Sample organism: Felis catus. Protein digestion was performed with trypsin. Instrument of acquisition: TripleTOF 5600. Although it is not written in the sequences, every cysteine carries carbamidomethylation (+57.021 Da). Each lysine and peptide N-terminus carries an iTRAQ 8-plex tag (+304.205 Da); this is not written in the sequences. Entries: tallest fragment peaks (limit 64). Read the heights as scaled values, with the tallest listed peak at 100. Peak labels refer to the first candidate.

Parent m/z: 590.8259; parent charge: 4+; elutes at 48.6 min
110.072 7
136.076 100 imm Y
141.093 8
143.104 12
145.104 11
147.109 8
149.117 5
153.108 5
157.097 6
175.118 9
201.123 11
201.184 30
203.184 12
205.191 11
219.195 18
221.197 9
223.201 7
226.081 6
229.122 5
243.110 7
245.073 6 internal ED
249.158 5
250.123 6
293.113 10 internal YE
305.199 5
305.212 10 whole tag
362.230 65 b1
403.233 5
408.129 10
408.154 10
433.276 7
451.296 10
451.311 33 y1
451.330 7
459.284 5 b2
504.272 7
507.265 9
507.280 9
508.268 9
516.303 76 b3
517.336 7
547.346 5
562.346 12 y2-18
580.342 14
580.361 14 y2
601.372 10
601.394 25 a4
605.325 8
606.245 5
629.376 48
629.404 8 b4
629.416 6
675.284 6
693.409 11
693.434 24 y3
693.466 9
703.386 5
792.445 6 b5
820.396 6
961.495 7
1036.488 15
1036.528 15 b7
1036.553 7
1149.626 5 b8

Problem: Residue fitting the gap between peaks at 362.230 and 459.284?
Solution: The separation is 97.054, consistent with proline (P) at residue mass 97.053.

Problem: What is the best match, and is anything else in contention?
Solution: GPGIYEDLQNYILEK
Confidence: 99%
Lower-ranked matches: n/a

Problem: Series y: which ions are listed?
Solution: y1, y2 and y3.

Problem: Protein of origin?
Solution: Thioredoxin domain-containing protein (TMX4, A0ABI7XD23), residues 123 to 137.